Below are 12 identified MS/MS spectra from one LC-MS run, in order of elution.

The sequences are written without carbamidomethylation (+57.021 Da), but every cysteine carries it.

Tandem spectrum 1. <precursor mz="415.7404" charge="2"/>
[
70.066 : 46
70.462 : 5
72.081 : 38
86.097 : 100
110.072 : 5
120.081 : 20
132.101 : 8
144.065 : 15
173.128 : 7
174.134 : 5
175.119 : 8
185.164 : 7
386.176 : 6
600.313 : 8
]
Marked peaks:
86.097,immonium L/I
72.081,immonium V
132.101,y1
600.313,b6
386.176,internal-GRGD
ID: LTGRGDVL
Confidence in the match: fairly high
Alternative assignments: nothing close
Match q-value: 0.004; Precursor neutral mass: 829.466 Da

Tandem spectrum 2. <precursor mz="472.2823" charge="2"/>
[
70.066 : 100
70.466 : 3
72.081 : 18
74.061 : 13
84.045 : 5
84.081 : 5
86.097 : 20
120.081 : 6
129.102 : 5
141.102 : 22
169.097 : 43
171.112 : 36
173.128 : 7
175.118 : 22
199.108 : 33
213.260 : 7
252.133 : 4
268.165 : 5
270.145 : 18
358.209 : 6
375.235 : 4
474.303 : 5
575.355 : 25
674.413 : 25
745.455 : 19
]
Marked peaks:
70.066,immonium P
169.097,internal-PA
171.112,a2
199.108,b2
575.355,y5
674.413,y6
175.118,y1
141.102,internal-PA-CO
86.097,immonium L/I
745.455,y7
270.145,b3
72.081,immonium V
74.061,a1
358.209,y3-NH3
268.165,internal-PAV
474.303,y4
375.235,y3
252.133,b3-H2O
ID: TPAVTVSLR
Confidence in the match: high
Alternative assignments: nothing close
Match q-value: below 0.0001; Precursor neutral mass: 942.550 Da

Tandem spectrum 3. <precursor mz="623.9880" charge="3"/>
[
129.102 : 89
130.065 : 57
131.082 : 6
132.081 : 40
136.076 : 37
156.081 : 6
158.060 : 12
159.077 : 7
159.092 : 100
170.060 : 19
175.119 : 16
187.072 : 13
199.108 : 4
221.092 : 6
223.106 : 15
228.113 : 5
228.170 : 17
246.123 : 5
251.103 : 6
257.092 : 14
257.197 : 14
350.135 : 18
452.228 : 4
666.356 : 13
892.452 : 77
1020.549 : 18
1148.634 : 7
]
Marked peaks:
159.092,immonium W
892.452,y7
136.076,immonium Y
1020.549,y8
350.135,internal-YGE
228.170,internal-VK
175.119,y1
223.106,internal-SY-CO
257.197,internal-KK
187.072,internal-GE
666.356,y5
1148.634,y9
159.077,internal-GE-CO
221.092,internal-YG
251.103,internal-SY
246.123,a2
452.228,y3
ID: WSYGEVKKPETINYR
Confidence in the match: fairly high
Alternative assignments: nothing close
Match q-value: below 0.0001; Precursor neutral mass: 1868.942 Da

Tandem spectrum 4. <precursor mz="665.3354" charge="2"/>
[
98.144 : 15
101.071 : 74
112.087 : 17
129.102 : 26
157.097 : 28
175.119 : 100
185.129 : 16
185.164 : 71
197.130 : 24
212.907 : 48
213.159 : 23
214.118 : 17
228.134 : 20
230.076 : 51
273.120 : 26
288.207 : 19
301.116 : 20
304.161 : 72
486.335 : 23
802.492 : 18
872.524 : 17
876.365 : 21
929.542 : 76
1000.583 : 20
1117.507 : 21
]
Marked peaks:
175.119,y1
101.071,immonium Q
304.161,y2
185.164,a2
213.159,b2
1117.507,y9
876.365,y7
112.087,immonium R-NH3
ID: LVQLDNDLDER
Confidence in the match: fairly high
Alternative assignments: nothing close
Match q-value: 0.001; Precursor neutral mass: 1328.656 Da
Likely also present: VGGDAGASEVVVLR, 2+, precursor 664.86. Ions: b2 157.097, b3 214.118, y4 486.335, y8 872.524, y9 929.542, y10 1000.583

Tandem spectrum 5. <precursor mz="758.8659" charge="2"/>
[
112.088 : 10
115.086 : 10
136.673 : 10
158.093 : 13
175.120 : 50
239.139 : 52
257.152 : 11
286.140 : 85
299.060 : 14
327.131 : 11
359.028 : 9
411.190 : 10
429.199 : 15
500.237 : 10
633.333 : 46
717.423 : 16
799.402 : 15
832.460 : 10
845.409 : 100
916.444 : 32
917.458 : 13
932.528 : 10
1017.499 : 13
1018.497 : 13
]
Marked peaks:
845.409,y9
286.140,internal-LGD
239.139,b2-H2O
175.120,y1
633.333,y7
916.444,y10
429.199,b4
1018.497,y11 isotope
1017.499,y11
158.093,y1-NH3
257.152,b2
500.237,b5
411.190,b4-H2O
112.088,immonium R-NH3
ID: (ac)-TLGDATAPDAAASTGR
Confidence in the match: fairly high
Alternative assignments: nothing close
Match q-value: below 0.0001; Precursor neutral mass: 1515.717 Da

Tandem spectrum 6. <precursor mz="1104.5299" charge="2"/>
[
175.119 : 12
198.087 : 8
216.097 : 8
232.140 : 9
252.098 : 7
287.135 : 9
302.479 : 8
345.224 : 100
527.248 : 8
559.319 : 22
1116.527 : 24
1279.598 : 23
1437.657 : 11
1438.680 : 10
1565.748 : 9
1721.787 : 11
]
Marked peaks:
345.224,y3
1116.527,y10
1279.598,y11
559.319,y5
175.119,y1
1437.657,y13
287.135,b3
216.097,b2
527.248,b6-NH3
198.087,b2-H2O
ID: QSASLGVQSAYGQQEDVDGIR
Confidence in the match: high
Alternative assignments: nothing close
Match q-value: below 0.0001; Precursor neutral mass: 2207.045 Da

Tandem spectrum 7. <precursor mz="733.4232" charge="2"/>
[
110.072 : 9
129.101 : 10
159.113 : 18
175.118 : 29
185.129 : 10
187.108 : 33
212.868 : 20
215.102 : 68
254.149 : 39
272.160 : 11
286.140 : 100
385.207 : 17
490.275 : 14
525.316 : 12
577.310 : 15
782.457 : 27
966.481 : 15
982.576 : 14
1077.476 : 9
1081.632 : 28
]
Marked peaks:
286.140,b3
215.102,b2
187.108,a2
1081.632,y11
782.457,y8
385.207,b4
982.576,y10
525.316,y5
129.101,y1-H2O
110.072,immonium H
ID: DVAVVTVGSIHAGLK
Confidence in the match: fairly high
Alternative assignments: nothing close
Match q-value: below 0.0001; Precursor neutral mass: 1464.832 Da
Likely also present: LASVQNQFSPAFR, 2+, precursor 732.88. Ions: y1 175.118, b2 185.129, b3 272.160, y4 490.275, y5 577.310, y8 966.481

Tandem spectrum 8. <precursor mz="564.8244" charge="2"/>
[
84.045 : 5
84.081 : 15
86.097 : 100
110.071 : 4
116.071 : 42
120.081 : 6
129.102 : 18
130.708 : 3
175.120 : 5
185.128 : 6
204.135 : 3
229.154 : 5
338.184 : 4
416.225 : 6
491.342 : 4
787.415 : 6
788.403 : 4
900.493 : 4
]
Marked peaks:
86.097,immonium L/I
116.071,y1
84.081,immonium K-NH3
787.415,b9
120.081,immonium F
229.154,y2
900.493,b10
ID: AGFKPAASGILP
Confidence in the match: fairly high
Alternative assignments: nothing close
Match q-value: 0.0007; Precursor neutral mass: 1127.634 Da

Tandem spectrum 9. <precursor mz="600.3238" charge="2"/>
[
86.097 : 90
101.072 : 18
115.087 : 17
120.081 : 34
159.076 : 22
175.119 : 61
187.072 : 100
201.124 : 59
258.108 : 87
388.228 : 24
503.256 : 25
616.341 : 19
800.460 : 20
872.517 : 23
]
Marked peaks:
187.072,b2
86.097,immonium L/I
258.108,b3
175.119,y1
503.256,y5
388.228,y4
159.076,a2
800.460,y8
616.341,y6
ID: DAAAAALLDAAAR
Confidence in the match: high
Alternative assignments: nothing close
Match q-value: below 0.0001; Precursor neutral mass: 1198.633 Da

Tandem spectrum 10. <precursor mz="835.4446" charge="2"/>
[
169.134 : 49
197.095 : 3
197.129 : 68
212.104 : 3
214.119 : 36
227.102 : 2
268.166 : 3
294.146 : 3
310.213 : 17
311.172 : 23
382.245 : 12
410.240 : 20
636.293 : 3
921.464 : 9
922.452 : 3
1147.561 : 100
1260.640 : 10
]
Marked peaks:
1147.561,y10
197.129,internal-PV
169.134,internal-PV-CO
214.119,b2
311.172,b3
410.240,b4
310.213,internal-PVI
382.245,a4
1260.640,y11
921.464,y8
197.095,b2-NH3
212.104,internal-NP
294.146,b3-NH3
636.293,y5
227.102,internal-PE
ID: VNPVIPEATLMVCAR
Confidence in the match: fairly high
Alternative assignments: nothing close
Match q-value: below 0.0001; Precursor neutral mass: 1668.875 Da

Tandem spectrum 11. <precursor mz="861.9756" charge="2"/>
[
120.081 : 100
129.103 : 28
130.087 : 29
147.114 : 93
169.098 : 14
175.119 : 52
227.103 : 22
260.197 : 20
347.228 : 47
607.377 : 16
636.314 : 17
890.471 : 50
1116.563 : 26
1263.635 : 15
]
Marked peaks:
120.081,immonium F
147.114,y1
890.471,b8
347.228,y3
130.087,y1-NH3
129.103,y1-H2O
1116.563,b10
227.103,internal-PE
260.197,y2
607.377,y5
1263.635,b11
ID: IAASDRYIPEFLSLK
Confidence in the match: fairly high
Alternative assignments: nothing close
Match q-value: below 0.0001; Precursor neutral mass: 1721.937 Da

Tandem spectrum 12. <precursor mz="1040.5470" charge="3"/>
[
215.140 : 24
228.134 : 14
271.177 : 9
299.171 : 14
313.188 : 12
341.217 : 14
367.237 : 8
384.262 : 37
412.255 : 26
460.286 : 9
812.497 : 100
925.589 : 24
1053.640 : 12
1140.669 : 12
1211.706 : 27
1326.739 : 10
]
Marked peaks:
812.497,y8
384.262,a5
1211.706,y12
412.255,b5
215.140,internal-LT
925.589,y9
299.171,internal-VAQ
341.217,internal-AGVL
228.134,internal-AGV
313.188,b4
1140.669,y11
1053.640,y10
1326.739,y13
271.177,y2-NH3
460.286,y4
ID: LAAGVLGGGGGGRDDVAQGGGADASQLPAALTAIR
Confidence in the match: fairly high
Alternative assignments: nothing close
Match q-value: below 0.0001; Precursor neutral mass: 3118.619 Da

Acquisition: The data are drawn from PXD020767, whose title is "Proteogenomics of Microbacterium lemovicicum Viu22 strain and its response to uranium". Sample from Microbacterium sp. LEw-1055. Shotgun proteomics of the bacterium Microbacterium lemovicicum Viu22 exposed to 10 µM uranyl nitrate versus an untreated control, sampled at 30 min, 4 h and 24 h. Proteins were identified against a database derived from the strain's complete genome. Sample conditions: strain: Viu22. The peptides result from digestion with trypsin. Note that the instrument was Q Exactive HF.